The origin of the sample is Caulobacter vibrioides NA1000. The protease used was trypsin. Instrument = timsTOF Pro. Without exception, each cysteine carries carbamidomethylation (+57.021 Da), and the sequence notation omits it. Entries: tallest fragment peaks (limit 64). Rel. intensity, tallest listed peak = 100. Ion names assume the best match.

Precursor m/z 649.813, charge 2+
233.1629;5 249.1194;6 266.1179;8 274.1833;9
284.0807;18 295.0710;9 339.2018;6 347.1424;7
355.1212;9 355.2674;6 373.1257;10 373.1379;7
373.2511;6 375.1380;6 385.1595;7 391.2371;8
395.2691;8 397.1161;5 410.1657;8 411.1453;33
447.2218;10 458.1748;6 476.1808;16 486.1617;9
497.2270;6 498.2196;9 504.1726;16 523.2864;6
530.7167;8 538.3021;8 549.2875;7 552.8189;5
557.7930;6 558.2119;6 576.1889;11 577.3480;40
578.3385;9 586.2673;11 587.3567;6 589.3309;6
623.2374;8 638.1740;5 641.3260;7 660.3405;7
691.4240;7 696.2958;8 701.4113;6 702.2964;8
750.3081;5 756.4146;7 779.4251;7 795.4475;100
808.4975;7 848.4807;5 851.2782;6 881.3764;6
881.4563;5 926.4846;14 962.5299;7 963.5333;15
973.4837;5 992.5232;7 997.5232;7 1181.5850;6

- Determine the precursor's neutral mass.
  Evaluating 2 × (m/z − 1.00728) gives 1297.611 Da.

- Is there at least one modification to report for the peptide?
  No reportable modification.

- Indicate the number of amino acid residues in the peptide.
  Number of residues: 12.

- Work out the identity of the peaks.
  y2 = 274.1833, y3 = 373.2511, y5 = 577.3480, y7 = 795.4475, y8 = 926.4846, y9 = 997.5232, b4 = 373.1379, b5 = 504.1726, b3-H2O = 284.0807, b4-H2O = 355.1212, b5-H2O = 486.1617, a5 = 476.1808

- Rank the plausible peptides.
  EGDAMFAGFVVR
P(correct): 0.99
Other candidates: n/a

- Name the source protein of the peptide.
  Rieske (2Fe-2S) domain protein (CCNA_00066, A0A0H3C2M9), residues 35 to 46.

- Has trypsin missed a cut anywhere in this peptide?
  Zero missed sites.

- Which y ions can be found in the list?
  y2, y3, y5, y7, y8 and y9.

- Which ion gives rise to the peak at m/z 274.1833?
  Ion y2 is the peak at m/z 274.1833: the last 2 residues (VR), charge 1+.